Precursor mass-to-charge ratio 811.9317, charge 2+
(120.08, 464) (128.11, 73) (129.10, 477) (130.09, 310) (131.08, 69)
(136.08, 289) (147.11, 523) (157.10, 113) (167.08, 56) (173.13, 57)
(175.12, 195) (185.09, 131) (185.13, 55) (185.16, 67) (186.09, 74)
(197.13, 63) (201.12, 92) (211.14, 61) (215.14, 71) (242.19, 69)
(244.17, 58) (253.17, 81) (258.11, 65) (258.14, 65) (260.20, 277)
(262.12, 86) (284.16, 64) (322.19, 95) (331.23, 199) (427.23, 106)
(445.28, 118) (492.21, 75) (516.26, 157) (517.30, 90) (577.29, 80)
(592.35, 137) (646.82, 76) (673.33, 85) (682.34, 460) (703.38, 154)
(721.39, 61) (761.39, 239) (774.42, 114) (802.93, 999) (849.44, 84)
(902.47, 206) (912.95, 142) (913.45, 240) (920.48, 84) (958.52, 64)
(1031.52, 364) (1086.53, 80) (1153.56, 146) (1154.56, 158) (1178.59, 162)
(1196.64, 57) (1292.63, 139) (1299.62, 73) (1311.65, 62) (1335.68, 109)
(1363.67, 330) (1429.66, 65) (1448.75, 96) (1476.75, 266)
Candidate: (ac)-LRDYLAQEFNALK
Conf.: 0.45
Measured neutral mass: 1621.849 Da
Fragment ions:
120.08	immonium F
128.11	a1
129.10	y1-H2O
130.09	y1-NH3
136.08	immonium Y
147.11	y1
185.13	LA internal
186.09	NA internal
242.19	y2-H2O
258.11	QE internal
260.20	y2
262.12	FN internal
331.23	y3
427.23	b3
445.28	y4
516.26	b8²⁺
592.35	y5
646.82	b10²⁺
673.33	b11-H2O²⁺
682.34	b11²⁺
703.38	b5
721.39	y6
774.42	b6
802.93	prec-H2O²⁺
849.44	y7
902.47	b7
920.48	y8
1031.52	b8
1178.59	b9
1196.64	y10
1292.63	b10
1311.65	y11
1335.68	a11
1363.67	b11
1448.75	a12
1476.75	b12

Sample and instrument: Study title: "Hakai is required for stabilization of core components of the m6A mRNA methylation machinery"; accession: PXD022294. Biological source: Drosophila melanogaster. Protease: trypsin. MS2 spectra: HCD, acquired on Q Exactive Plus.